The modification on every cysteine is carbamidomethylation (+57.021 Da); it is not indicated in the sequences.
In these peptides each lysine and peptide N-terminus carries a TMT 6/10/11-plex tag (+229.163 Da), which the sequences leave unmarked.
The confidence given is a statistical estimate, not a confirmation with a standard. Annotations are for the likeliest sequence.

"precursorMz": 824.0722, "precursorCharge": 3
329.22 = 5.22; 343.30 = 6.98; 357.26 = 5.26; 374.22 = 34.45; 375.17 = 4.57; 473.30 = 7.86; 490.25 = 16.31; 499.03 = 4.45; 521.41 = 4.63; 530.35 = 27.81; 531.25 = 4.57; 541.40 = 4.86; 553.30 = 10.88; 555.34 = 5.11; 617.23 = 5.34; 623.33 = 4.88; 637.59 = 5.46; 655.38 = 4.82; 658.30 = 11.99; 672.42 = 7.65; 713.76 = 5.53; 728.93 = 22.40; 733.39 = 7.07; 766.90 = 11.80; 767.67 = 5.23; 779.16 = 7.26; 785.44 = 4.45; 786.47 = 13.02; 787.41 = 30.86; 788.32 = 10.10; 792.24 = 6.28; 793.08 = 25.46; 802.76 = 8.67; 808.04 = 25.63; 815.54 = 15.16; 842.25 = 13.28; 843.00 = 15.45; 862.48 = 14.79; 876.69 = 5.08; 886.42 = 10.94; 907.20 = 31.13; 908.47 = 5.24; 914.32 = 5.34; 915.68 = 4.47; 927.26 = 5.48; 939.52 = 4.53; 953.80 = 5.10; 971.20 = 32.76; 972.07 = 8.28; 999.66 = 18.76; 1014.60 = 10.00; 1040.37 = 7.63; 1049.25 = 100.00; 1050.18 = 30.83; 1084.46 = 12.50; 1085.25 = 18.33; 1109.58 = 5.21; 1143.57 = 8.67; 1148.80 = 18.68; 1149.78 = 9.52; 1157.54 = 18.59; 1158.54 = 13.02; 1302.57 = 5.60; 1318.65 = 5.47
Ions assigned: 374.22 (y3), 473.30 (y4), 530.35 (y5), 658.30 (y6), 787.41 (y7), 886.42 (y8), 1014.60 (y9), 1143.57 (y10), 553.30 (b3), 939.52 (b6), 1109.58 (b8), 555.34 (b8(2+)), 793.08 (b12(2+)), 842.25 (b13(2+)), 907.20 (b14(2+)), 971.20 (b15(2+)), 999.66 (b16(2+)), 1049.25 (b17(2+)), 1084.46 (b18(2+)), 1148.80 (b19(2+)), 672.42 (y12-H2O(2+)), 655.38 (b10-H2O(2+)), 728.93 (b11(2+) or y13-H2O(2+)), 375.17 (y3 isotope), 531.25 (y5 isotope), 788.32 (y7 isotope)
Proposed peptide: HSVCPEGLSMEQVEQGVAQR
Confidence: confident
Formula: C99[13C]4H169N30[15N]O35S2
Error: +0.2 ppm
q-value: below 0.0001

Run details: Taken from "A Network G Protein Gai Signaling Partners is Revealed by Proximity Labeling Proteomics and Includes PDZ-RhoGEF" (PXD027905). Taxonomy: Homo sapiens. Peptides were generated by digestion with trypsin. Spectra were recorded on Orbitrap Fusion using CID fragmentation. Fragment m/z values are accurate only to about 0.5.